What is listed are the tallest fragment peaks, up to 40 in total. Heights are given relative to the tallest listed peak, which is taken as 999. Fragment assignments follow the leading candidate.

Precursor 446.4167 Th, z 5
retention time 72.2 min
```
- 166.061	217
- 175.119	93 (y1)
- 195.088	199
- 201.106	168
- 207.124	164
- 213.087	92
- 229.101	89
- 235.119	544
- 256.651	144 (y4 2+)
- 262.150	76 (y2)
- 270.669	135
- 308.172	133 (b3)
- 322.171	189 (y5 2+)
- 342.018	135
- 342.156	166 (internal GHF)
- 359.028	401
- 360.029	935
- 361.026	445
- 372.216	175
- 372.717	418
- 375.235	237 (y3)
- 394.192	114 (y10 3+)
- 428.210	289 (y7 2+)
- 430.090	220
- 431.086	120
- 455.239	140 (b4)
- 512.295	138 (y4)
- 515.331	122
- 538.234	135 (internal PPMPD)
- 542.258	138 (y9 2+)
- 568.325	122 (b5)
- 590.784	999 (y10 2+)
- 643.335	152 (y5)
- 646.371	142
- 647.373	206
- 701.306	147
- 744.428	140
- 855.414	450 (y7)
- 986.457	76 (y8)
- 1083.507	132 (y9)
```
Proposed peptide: LGHFLMDPHPPMPDMHLSR [secure, 99%]
Mods: none; Cleavages seen: 12 of 18; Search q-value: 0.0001; Observed mass: 2227.047 Da; Residues whose order the peaks leave open: L1-H3, M6-H9, P13-D14

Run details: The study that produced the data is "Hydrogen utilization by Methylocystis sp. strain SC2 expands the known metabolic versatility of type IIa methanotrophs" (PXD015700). The sample was obtained from Methylocystis hydrogenophila. Recorded for this sample: strain: SC2; material: cells. Cleaved with trypsin. Instrument for these spectra: Q Exactive.